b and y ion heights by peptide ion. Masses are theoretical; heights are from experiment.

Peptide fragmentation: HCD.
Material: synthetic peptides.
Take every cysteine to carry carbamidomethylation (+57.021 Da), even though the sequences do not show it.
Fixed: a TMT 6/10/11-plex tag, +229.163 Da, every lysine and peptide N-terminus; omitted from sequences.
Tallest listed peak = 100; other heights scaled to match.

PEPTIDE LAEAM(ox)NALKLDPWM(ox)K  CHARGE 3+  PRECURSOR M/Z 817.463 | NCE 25
[1054.568, 4] y14++
[954.528, 4] y12++
[921.470, 4] y5
[822.973, 100] b11++
[806.443, 54] y4
[765.460, 11] b10++
[708.918, 7] b9++
[343.254, 4] b1

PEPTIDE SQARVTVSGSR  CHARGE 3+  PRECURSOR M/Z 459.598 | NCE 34
[705.389, 29] y7
[606.321, 50] y6
[601.838, 64] b10++
[558.322, 57] b9++
[530.797, 11] y10++
[529.811, 28] b8++
[516.298, 22] b3
[505.273, 44] y5
[486.295, 23] b7++
[466.767, 8] y9++
[445.261, 100] b2
[436.761, 18] b6++
[431.249, 6] y8++
[406.204, 83] y4
[386.237, 11] b5++
[353.198, 2] y7++
[336.703, 93] b4++
[319.172, 17] y3
[317.202, 11] b1
[303.664, 4] y6++
[262.151, 3] y2
[253.140, 3] y5++
[203.606, 1] y4++
[175.119, 70] y1

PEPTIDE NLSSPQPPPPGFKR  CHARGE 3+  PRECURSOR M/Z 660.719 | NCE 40
[1523.853, 1] y12
[1349.789, 4] y10
[1252.736, 2] y9
[1124.678, 37] y8
[1027.625, 48] y7
[953.525, 2] b7
[930.572, 48] y6
[903.519, 2] b13++
[856.473, 47] b6
[833.519, 26] y5
[818.972, 1] y13++
[736.467, 5] y4
[728.414, 3] b5
[718.914, 1] y11++
[679.445, 1] y3
[675.398, 2] y10++
[631.361, 100] b4
[562.843, 25] y8++
[544.329, 42] b3
[532.377, 1] y2
[514.316, 37] y7++
[465.790, 28] y6++
[457.297, 28] b2
[417.263, 5] y5++
[344.213, 29] b1
[175.119, 10] y1

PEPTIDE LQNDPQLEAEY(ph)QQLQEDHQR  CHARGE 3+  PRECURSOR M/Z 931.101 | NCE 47
[1167.621, 2] b8
[1053.507, 1] y8
[1038.578, 2] b7
[925.494, 25] b6
[812.365, 6] y6
[797.435, 5] b5
[700.383, 100] b4
[684.306, 4] y5
[585.356, 18] b3
[555.263, 7] y4
[471.313, 27] b2
[440.236, 53] y3
[343.254, 31] b1
[303.178, 10] y2
[175.119, 21] y1

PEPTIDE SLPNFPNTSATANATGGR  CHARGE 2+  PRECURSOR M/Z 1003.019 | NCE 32
[1688.835, 2] y17
[1575.751, 23] y16
[1478.698, 2] y15
[1364.655, 5] y14
[1359.711, 1] b11
[1258.663, 1] b10
[1217.587, 35] y13
[1187.626, 1] b9
[1120.534, 3] y12
[1100.594, 2] b8
[1006.491, 4] y11
[999.546, 3] b7
[905.444, 6] y10
[844.921, 7] y17++
[818.411, 5] y9
[788.450, 31] b5
[747.374, 4] y8
[682.831, 3] y14++
[646.327, 4] y7
[641.382, 18] b4
[609.297, 3] y13++
[575.290, 4] y6
[527.339, 2] b3
[461.247, 4] y5
[430.286, 100] b2
[390.210, 4] y4
[317.202, 51] b1
[289.162, 4] y3
[175.119, 4] y1

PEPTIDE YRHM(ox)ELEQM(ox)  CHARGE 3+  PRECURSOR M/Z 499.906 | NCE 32
[1204.598, 3] b7
[666.832, 45] b8++
[602.803, 100] b7++
[549.335, 3] b2
[538.281, 39] b6++
[481.739, 41] b5++
[417.218, 2] b4++
[343.700, 3] b3++
[294.112, 2] y2
[166.053, 37] y1

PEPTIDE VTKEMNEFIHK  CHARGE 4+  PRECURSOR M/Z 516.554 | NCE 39
[775.936, 5] b9++
[773.487, 2] y4
[719.394, 34] b8++
[645.860, 100] b7++
[626.419, 12] y3
[581.339, 45] b6++
[524.317, 23] b5++
[513.335, 72] y2
[458.797, 24] b4++
[430.286, 1] b2
[394.276, 7] b3++
[387.247, 3] y4++
[376.276, 56] y1
[329.239, 4] b1
[313.713, 5] y3++
[257.171, 62] y2++

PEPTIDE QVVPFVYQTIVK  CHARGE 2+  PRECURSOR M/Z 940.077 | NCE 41
[1323.787, 5] y9
[1190.677, 1] b8
[1079.666, 3] y7
[1062.619, 3] b7
[980.598, 6] y6
[899.555, 8] b6
[817.534, 6] y5
[800.487, 14] b5
[689.476, 12] y4
[588.428, 9] y3
[556.366, 53] b3
[475.344, 21] y2
[457.297, 92] b2
[376.276, 44] y1
[358.229, 100] b1

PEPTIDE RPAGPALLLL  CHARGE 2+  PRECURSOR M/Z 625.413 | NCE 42
[1005.641, 8] b8
[892.557, 26] b7
[864.555, 30] y9
[779.473, 23] b6
[708.435, 2] b5
[611.383, 3] b4
[559.866, 5] b9++
[503.324, 42] b8++
[446.782, 100] b7++
[390.240, 69] b6++
[386.271, 13] b1
[354.721, 11] b5++
[245.186, 14] y2
[132.102, 4] y1